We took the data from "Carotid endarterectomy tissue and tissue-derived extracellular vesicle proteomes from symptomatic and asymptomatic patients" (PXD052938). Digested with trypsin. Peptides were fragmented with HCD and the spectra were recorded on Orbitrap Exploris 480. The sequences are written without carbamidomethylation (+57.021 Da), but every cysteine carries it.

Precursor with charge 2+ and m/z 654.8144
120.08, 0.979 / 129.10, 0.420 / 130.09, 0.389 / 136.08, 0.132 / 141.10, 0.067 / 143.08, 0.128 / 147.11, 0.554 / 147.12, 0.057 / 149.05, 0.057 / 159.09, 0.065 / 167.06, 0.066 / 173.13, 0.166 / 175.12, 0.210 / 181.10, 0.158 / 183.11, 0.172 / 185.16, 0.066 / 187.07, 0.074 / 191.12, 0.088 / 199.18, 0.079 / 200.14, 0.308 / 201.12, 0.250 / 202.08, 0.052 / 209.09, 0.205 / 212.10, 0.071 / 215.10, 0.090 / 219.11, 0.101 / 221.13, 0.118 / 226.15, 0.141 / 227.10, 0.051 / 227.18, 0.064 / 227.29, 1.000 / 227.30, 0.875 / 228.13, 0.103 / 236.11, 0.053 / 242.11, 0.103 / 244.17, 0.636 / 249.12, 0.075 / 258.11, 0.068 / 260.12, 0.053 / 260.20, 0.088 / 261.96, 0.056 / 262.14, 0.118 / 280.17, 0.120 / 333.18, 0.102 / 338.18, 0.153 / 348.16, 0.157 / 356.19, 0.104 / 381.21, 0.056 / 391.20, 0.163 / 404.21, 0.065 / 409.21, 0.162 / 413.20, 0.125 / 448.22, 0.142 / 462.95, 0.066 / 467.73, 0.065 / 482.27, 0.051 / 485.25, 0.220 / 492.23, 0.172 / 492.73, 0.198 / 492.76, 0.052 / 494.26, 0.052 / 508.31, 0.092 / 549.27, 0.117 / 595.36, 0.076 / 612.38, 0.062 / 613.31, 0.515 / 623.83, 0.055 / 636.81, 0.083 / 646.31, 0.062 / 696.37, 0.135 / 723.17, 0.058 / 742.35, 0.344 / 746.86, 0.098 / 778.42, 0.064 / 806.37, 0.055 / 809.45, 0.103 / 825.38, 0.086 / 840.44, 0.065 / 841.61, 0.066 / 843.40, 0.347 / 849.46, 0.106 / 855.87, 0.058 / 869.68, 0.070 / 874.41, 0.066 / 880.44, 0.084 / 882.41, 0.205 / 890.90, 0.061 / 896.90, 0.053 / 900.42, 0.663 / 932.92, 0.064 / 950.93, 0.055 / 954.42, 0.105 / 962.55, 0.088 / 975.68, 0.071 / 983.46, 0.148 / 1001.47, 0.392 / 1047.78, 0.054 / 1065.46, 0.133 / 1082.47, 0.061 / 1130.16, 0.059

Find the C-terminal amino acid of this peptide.
Arginine, written R.

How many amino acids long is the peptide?
Its length is 12 residues.

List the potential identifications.
[-17.0265]-QPVTGTEGAFYR [99%]

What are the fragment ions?
175.12 (y1); 338.18 (y2); 485.25 (y3); 613.31 (y5); 742.35 (y6); 843.40 (y7); 900.42 (y8); 1001.47 (y9); 209.09 (b2); 409.21 (b4); 413.20 (y7-H2O^2); 882.41 (y8-H2O); 983.46 (y9-H2O); 492.23 (y9-H2O^2); 391.20 (b4-H2O); 448.22 (b5-H2O); 549.27 (b6-H2O); 806.37 (b9-H2O); 954.42 (b10-NH3); 181.10 (a2); 280.17 (a3); 381.21 (a4); 646.31 (precursor-NH3^2); 242.11 (internal-TGT-H2O); 258.11 (internal-EGA); 260.12 (internal-TGT); 120.08 (imm. F); 136.08 (imm. Y); 492.73 (y9-H2O^2 M+1)

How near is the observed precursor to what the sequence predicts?
The mass error is -0.3 ppm, as the calculated m/z is 654.8146.

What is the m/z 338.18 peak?
That peak, m/z 338.18, is y2: the last 2 residues (YR), charge 1+.

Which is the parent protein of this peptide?
LIM and cysteine-rich domains protein 1 (LMCD1, Q9NZU5), residues 142 to 153.